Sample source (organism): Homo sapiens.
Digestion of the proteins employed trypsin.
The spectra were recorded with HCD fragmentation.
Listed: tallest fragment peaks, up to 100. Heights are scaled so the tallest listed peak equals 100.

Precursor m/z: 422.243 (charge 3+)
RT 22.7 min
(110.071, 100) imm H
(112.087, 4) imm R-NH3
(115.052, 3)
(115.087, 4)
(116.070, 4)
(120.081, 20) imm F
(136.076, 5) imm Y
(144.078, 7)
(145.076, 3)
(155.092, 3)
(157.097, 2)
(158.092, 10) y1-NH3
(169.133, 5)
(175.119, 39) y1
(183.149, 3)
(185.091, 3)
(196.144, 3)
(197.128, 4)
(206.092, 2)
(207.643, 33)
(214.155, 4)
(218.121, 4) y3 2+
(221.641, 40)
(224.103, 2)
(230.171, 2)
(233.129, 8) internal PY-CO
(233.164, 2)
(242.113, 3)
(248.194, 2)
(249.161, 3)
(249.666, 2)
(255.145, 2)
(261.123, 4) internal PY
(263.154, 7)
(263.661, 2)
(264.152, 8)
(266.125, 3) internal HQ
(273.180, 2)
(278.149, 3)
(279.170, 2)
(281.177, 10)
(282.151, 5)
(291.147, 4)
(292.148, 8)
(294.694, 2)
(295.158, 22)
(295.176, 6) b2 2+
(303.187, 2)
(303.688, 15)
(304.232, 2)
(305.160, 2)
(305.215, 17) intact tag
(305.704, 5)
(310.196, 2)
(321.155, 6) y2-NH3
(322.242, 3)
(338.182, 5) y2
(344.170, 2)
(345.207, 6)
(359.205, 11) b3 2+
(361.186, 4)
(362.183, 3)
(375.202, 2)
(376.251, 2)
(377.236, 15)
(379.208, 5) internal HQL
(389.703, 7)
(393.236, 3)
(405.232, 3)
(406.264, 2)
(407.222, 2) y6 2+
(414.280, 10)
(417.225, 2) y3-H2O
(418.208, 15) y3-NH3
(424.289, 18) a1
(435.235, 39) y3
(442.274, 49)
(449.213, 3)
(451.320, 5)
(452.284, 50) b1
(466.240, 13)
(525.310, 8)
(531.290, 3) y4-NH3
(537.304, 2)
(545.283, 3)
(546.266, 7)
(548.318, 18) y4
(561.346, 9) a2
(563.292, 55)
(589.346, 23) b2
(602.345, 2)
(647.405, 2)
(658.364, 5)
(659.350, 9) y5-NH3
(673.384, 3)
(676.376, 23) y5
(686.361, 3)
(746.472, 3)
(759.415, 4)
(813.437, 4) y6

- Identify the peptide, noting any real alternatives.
  [TMTpro]-FHQLPYR (99%)